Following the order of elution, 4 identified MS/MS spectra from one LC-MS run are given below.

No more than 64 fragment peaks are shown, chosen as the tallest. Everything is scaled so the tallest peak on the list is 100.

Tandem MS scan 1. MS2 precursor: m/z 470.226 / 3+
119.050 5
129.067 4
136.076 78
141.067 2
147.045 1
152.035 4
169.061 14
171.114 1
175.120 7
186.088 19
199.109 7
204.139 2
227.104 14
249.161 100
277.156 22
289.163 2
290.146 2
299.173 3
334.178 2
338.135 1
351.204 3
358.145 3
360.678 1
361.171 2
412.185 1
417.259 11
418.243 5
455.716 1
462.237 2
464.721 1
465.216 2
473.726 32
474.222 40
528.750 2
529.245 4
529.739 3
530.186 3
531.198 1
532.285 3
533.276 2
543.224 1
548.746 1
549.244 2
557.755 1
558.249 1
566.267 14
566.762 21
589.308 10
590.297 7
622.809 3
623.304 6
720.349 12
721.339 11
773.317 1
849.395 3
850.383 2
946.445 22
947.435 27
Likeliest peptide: YLGQPEMGDKNR at M+1
Confidence in the match: 85%
Modifications: none
Precursor neutral mass: 1407.656 Da (M+1 peak)
Annotation:
136.076	imm(Y)
171.114	internal LG
175.120	y1
186.088	internal GQ
199.109	internal PE-CO
227.104	internal PE
249.161	a2
277.156	b2
289.163	y2
299.173	internal LGQ
334.178	b3
358.145	internal PEM
360.678	y6^2+
412.185	internal GQPE
417.259	y3
462.237	b4
464.721	y8-H2O^2+
465.216	y8-NH3^2+
473.726	y8^2+
528.750	y9-H2O^2+
529.245	y9-NH3^2+
532.285	y4
557.755	y10-NH3^2+
566.267	y10^2+
589.308	y5
622.809	y11^2+
720.349	y6
849.395	y7
946.445	y8

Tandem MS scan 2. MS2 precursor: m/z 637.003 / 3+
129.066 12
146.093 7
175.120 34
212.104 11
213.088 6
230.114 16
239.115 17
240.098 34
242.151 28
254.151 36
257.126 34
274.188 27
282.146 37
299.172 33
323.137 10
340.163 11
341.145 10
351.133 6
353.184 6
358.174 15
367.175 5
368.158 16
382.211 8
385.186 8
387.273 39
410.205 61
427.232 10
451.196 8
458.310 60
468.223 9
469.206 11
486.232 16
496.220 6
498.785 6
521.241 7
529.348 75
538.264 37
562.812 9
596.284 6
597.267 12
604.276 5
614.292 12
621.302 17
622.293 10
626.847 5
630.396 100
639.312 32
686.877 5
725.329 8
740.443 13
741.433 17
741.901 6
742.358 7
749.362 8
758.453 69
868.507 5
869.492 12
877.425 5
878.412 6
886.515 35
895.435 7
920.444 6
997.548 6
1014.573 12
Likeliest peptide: (pyro)-QGLQQTQQQQQTAALVR
Confidence in the match: 99%
Modifications: cyclisation to pyroglutamate on the N-terminus
Precursor neutral mass: 1907.987 Da
Annotation:
175.120	y1
212.104	internal QT-H2O
230.114	internal QT
242.151	internal LQ
254.151	a3
257.126	internal QQ
274.188	y2
282.146	b3
299.172	internal GLQ
340.163	internal QQT-H2O
358.174	internal QQT
382.211	a4
385.186	internal QQQ
387.273	y3
410.205	b4
427.232	internal GLQQ
458.310	y4
486.232	internal QQTQ
498.785	y9-H2O^2+
521.241	b5-NH3
529.348	y5
538.264	b5
562.812	y10-H2O^2+
621.302	b6-H2O
626.847	y11-H2O^2+
630.396	y6
639.312	b6
740.443	y7-H2O
741.433	y7-NH3
749.362	b7-H2O
758.453	y7
868.507	y8-H2O
869.492	y8-NH3
877.425	b8-H2O
886.515	y8
895.435	b8
997.548	y9-NH3
1014.573	y9

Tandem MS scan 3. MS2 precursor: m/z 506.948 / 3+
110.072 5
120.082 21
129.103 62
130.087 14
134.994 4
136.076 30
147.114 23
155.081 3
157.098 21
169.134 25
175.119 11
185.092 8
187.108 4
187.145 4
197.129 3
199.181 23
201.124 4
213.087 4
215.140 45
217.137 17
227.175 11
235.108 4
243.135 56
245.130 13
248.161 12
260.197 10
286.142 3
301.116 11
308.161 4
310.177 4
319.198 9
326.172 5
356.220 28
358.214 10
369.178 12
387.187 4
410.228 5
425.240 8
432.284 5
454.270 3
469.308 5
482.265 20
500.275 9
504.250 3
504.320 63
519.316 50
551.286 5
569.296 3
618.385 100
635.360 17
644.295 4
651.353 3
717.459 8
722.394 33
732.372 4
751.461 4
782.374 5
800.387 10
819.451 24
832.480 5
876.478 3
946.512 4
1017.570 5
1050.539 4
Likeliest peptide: LELLSSGPSMPFIK
Confidence in the match: 99%
Modifications: none
Precursor neutral mass: 1517.822 Da
Annotation:
120.082	imm(F)
129.103	y1-H2O
130.087	y1-NH3
147.114	y1
215.140	a2
243.135	b2
260.197	y2
356.220	b3
358.214	internal PFI
410.228	y7^2+
469.308	b4
504.320	y4
635.360	y5
722.394	y6
819.451	y7
876.478	y8
1050.539	y10

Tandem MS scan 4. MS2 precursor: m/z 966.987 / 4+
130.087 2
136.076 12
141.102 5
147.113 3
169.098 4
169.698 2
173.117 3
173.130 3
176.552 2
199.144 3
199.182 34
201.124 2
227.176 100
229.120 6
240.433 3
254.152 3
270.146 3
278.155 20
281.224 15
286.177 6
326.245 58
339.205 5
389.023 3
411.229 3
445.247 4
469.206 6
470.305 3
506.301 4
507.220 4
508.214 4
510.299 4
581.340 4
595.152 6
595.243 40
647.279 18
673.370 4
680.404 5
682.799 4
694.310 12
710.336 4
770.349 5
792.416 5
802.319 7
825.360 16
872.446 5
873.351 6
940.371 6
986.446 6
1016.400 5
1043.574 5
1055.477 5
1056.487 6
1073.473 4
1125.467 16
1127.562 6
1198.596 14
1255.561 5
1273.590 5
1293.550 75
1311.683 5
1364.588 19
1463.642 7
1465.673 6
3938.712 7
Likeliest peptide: ILVPGNTDSTEALSLSYLVELSVVAPAGQDMVSDDMK
Confidence in the match: 90%
Modifications: none
Precursor neutral mass: 3863.919 Da
Annotation:
130.087	y1-NH3
136.076	imm(Y)
141.102	internal AP-CO
147.113	y1
169.098	internal AP
173.130	internal LS-CO
199.144	internal VV
199.182	a2
201.124	internal LS
227.176	b2
229.120	internal VE
254.152	internal VPG
278.155	y2
286.177	internal SVV
326.245	b3
339.205	internal VAPA
469.206	internal PAGQD
508.214	y4
595.243	y5
647.279	y12^2+
682.799	y13^2+
694.310	y6
940.371	y8
1125.467	y10
1127.562	b11
1198.596	b12
1293.550	y12
1311.683	b13
1364.588	y13

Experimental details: The sample under study is from Homo sapiens. The proteins were cleaved with trypsin. Peptides were fragmented with HCD.